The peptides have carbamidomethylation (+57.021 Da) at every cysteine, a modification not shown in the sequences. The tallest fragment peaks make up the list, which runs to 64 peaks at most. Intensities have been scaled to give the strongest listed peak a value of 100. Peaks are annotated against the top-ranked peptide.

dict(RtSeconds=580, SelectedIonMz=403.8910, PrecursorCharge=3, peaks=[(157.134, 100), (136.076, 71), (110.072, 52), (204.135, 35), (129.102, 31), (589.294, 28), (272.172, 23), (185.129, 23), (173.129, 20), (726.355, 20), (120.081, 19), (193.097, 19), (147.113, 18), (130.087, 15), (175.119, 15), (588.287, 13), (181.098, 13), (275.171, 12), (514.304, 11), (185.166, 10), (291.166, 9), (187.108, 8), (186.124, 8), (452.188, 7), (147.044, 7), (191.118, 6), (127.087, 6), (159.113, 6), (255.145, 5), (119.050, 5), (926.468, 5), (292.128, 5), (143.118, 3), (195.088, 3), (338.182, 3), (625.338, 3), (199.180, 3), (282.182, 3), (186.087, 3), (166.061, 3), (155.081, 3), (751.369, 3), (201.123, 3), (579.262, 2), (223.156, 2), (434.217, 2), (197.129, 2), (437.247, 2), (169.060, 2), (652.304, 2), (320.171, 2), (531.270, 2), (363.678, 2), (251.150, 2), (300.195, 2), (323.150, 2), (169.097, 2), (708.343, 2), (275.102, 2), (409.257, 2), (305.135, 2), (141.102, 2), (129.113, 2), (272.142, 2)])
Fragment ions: H immonium (110.072) | y1-18 (129.102) | y1-17 (130.087) | y1 (147.113) | a2 (157.134) | internal SI-28 (173.129) | b2 (185.129) | internal GQ (186.087) | y2-18 (186.124) | y2-17 (187.108) | internal HG (195.088) | internal SI (201.123) | y2 (204.135) | internal IH-28 (223.156) | internal IH (251.150) | y3 (275.171) | internal SIH-18 (320.171) | internal SIH (338.182) | y7^2 (363.678) | internal HGQE (452.188) | y6 (589.294) | y7-18 (708.343) | y7 (726.355) | y9 (926.468)
Peptide matches:
1. ALVSIHGQEAGK, probability 99%
Elemental formula: C52H88N16O17
Cleavages seen: 7 of 11
Residues whose order the peaks leave open: A1-L2, S4-I5, G7-E9

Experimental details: Digestion was done with trypsin. Measured on Q Exactive.